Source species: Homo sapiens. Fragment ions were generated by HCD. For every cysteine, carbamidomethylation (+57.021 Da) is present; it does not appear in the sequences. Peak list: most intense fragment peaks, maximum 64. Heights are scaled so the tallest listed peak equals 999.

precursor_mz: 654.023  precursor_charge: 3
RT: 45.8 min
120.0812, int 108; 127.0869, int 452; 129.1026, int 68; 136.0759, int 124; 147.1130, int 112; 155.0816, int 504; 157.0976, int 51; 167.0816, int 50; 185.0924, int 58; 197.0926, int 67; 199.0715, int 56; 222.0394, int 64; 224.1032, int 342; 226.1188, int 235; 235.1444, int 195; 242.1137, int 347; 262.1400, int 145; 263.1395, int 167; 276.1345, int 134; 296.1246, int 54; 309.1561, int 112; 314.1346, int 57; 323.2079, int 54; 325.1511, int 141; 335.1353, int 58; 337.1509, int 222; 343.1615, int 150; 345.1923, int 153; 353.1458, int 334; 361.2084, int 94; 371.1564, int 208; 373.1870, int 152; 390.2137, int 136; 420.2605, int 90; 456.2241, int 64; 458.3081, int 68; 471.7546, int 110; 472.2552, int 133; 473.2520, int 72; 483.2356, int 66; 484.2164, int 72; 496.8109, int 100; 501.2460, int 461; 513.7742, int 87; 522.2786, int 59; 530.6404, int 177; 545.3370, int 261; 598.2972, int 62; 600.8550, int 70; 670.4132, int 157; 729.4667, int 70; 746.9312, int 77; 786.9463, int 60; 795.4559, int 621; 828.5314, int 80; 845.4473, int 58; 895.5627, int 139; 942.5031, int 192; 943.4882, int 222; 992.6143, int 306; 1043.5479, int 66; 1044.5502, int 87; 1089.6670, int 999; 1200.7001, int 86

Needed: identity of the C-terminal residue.
Residue: lysine (K).

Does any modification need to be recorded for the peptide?
None.

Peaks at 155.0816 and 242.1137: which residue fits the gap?
The gap is 87.0321, which matches serine (S), residue mass 87.0320.

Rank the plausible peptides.
1. GPSEPGAFQPPPKPVIVDK	99%

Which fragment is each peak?
120.0812 [imm(F)]; 127.0869 [a2]; 129.1026 [y1-H2O]; 147.1130 [y1]; 155.0816 [b2]; 157.0976 [internal-PS-CO]; 167.0816 [internal-PS-H2O]; 185.0924 [internal-PS]; 224.1032 [b3-H2O]; 226.1188 [internal-QP]; 242.1137 [b3]; 262.1400 [y2]; 276.1345 [internal-FQ]; 296.1246 [internal-PSE-H2O]; 314.1346 [internal-PSE]; 323.2079 [internal-PPK]; 343.1615 [a4]; 353.1458 [b4-H2O]; 361.2084 [y3]; 371.1564 [b4]; 373.1870 [internal-FQP]; 420.2605 [internal-PPPK]; 496.8109 [y9²⁺]; 501.2460 [internal-PGAFQ]; 545.3370 [y10²⁺]; 598.2972 [internal-PGAFQP]; 600.8550 [y11-NH3²⁺]; 670.4132 [y6]; 746.9312 [y14²⁺]; 786.9463 [y15-NH3²⁺]; 795.4559 [y15²⁺]; 895.5627 [y8]; 992.6143 [y9]; 1089.6670 [y10]; 1200.7001 [y11-NH3]
Apparently also in the isolation window: VYTPSNADIGLR, 2+, precursor 653.34. Ions: 263.1395 [b2]; 458.3081 [y4]; 845.4473 [y8]; 942.5031 [y9]; 1043.5479 [y10]